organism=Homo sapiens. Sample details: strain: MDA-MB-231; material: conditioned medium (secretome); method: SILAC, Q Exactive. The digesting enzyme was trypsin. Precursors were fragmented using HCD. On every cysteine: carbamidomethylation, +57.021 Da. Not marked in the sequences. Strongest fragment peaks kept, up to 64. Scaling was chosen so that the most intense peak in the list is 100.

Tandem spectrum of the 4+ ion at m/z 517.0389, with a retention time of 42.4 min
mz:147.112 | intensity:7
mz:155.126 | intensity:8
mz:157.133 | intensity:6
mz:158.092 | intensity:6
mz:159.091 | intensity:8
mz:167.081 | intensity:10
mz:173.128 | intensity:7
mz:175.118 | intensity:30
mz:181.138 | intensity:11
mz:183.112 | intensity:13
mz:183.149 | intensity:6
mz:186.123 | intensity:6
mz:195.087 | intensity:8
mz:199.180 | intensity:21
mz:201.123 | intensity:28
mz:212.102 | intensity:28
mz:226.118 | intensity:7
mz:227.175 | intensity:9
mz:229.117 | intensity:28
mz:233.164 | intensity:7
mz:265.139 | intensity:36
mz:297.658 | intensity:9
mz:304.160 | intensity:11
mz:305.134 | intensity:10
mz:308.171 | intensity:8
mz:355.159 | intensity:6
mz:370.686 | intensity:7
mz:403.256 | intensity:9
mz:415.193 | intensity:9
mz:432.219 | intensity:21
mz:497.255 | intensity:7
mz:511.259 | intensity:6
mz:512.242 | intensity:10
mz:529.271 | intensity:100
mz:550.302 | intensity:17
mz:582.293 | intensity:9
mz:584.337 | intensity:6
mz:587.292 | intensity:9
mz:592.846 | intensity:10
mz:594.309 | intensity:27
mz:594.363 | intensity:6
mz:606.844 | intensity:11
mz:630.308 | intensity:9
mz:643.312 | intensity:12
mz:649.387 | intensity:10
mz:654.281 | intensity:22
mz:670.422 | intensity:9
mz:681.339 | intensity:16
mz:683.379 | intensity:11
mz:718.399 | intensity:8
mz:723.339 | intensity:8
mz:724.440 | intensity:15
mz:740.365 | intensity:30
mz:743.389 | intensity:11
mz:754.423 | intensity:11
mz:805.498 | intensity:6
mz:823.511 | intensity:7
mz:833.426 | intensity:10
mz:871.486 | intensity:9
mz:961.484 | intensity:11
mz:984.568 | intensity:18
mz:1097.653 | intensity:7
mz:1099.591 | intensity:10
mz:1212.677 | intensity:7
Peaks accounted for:
y1-NH3 158.092
y1 175.118
GK internal 186.123
II-CO internal 199.180
a2 201.123
PN internal 212.102
PQ internal 226.118
II internal 227.175
b2 229.117
y4^2 265.139
y2 304.160
b4-H2O 355.159
y6^2 370.686
y3-NH3 415.193
y3 432.219
y4-H2O 511.259
y4-NH3 512.242
y4 529.271
b10^2 550.302
b11^2 606.844
b6 630.308
y5 643.312
y6-NH3 723.339
y6 740.365
b7 743.389
b8 871.486
b9 984.568
b10 1099.591
b11 1212.677
Interpretation: LDSGKELKIDIIPNPQER (confidence 99%)
PTMs: none | Intensity explained: 59% | Cleavages seen: 13 of 17 | Measured neutral mass: 2064.126 Da | Residues whose order the peaks leave open: L1-D2, S3-E6